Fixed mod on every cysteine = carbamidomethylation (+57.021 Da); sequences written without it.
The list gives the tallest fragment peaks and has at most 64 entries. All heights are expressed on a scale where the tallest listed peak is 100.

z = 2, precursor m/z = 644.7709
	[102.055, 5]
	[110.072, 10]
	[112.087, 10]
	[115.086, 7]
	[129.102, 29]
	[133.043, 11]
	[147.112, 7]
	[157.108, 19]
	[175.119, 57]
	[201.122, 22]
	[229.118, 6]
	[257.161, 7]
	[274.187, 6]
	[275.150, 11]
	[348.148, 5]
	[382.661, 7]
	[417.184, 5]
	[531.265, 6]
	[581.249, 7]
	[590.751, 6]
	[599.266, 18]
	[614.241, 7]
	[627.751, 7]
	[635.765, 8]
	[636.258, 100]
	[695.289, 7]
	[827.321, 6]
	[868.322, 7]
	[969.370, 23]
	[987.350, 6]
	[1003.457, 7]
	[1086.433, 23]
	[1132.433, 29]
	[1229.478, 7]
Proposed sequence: RYTCNCCVR (firm)
Chemical formula: C49H81N19O16S3 | Bonds covered: 7 of 8 | From protein: DUF4773 domain-containing protein (DPMN_036378, A0A9D4RLE8) | Position in protein: 100-108 | Taxon: Dreissena polymorpha
Explained peaks:
112.087 immonium R-NH3
133.043 immonium C(cam)
157.108 y1-H2O
175.119 y1
257.161 y2-NH3
274.187 y2
348.148 b5++
581.249 b4
635.765 prec-H2O++
636.258 prec-NH3++
695.289 b5
868.322 y6
969.370 y7
1132.433 y8

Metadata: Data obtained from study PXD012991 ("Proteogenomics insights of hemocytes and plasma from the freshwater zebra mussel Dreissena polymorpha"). In terms of species, the sample is from Dreissena polymorpha. Peptides were generated by digestion with trypsin. Instrument: Q Exactive.